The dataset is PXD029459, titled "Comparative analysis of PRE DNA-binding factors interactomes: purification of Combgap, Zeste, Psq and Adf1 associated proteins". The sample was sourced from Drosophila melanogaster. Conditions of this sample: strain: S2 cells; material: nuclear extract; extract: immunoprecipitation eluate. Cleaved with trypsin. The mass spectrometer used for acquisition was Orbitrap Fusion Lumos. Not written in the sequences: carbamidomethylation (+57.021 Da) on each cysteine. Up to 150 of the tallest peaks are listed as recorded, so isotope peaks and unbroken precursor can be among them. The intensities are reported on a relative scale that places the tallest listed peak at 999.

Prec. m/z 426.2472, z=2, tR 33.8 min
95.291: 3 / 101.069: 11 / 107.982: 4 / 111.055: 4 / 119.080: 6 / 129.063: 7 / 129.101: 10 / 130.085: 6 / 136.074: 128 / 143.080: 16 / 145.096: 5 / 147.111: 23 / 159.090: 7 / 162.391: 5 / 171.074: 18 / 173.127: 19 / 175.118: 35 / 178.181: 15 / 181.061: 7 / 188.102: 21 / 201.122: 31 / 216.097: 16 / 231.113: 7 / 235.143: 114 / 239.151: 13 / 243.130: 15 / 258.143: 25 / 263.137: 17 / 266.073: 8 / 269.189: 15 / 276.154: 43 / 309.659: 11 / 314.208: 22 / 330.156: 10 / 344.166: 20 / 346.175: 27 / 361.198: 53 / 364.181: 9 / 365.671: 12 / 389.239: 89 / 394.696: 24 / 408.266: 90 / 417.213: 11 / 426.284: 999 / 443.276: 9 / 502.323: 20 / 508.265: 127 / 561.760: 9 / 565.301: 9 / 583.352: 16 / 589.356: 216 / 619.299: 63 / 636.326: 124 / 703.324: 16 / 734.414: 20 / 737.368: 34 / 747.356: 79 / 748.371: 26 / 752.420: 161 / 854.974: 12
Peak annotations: y1 147.111, y2 276.154, y3 389.239, y4 502.323, y5 589.356, y6 752.420, b2 263.137, y1-H2O 129.101, y1-NH3 130.085, y2-H2O 258.143, y6-H2O 734.414, a2 235.143, SI-CO internal 173.127, SI internal 201.122, SIL internal 314.208, Y immonium 136.074
Match: VYSILEK
Confidence in the match: 99%
Molecular formula: C40H66N8O12 | Mass error: -0.2 ppm | Share of listed intensity explained: 32% | Bonds covered: 6 of 6 | Protein match: QKR58E-1 (qkr58E-1, O44435) | Protein's organism: Drosophila melanogaster | Neutral mass: 850.480 Da | Residues whose order the peaks leave open: none